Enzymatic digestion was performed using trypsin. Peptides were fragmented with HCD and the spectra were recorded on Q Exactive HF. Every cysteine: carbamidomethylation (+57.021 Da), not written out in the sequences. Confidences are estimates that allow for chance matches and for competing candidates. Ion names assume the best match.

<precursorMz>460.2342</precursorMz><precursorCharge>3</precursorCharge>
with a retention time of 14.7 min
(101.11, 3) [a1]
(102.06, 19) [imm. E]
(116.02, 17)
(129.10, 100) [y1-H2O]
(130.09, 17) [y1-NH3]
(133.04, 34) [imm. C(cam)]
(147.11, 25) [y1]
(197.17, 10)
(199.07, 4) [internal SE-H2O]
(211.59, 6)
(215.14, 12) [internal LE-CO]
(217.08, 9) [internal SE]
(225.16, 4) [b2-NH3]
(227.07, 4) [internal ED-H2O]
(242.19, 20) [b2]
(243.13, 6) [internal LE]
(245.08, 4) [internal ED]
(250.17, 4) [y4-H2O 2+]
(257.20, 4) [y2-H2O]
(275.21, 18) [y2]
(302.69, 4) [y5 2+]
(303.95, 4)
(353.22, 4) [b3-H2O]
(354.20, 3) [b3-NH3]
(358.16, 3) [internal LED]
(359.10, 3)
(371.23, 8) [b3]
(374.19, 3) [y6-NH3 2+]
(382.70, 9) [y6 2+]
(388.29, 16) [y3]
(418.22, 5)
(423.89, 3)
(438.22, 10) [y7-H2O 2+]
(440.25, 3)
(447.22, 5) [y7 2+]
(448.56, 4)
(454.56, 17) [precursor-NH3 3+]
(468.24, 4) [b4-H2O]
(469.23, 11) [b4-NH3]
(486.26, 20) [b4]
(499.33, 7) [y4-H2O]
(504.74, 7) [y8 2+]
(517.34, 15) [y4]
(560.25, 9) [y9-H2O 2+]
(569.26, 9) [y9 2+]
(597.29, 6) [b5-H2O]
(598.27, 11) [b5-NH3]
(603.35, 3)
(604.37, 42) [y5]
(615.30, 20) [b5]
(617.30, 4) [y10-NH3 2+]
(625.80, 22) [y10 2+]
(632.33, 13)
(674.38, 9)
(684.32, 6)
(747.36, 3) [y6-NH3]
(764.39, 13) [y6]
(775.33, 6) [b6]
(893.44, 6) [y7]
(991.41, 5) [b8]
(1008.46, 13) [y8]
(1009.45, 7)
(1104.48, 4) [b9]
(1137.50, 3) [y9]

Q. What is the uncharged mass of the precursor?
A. Result 1377.681 Da; calc: (m/z − 1.00728) × 3.

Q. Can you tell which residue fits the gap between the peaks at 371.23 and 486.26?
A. Observed 115.03, residue mass 115.03, matched to aspartate (D).

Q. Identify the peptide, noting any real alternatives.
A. KLEDECSELKK (firm, 99%)

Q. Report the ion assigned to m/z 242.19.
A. It is b2 at m/z 242.19: the first 2 residues (KL), charge 1+.

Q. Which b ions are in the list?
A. b2, b3, b4, b5, b6, b8 and b9.

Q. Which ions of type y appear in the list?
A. y1, y2, y3, y4, y5, y6, y7, y8, y9 and y10.

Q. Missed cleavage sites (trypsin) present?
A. Missed cleavages: 2; C-terminal to K1 and K10.